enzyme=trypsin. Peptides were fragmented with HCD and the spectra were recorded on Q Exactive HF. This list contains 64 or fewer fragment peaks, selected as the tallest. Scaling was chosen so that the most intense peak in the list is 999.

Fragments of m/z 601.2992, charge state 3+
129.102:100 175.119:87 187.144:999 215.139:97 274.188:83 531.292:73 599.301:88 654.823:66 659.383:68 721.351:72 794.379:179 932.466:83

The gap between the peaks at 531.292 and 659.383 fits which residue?
The match is lysine (K): gap 128.091, residue mass 128.095.

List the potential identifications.
TIFDQHQGTDKQEVR (0.99)

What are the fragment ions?
175.119 = y1, 274.188 = y2, 531.292 = y4, 659.383 = y5, 599.301 = y10(2+), 794.379 = y13(2+), 215.139 = b2, 654.823 = y11-NH3(2+), 187.144 = a2

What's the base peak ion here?
The ion observed at m/z 187.144 is a2. It represents the first 2 residues (TI), charge 1+, minus CO.

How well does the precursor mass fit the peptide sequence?
The theoretical m/z is 601.2991, which gives an error of +0.2 ppm.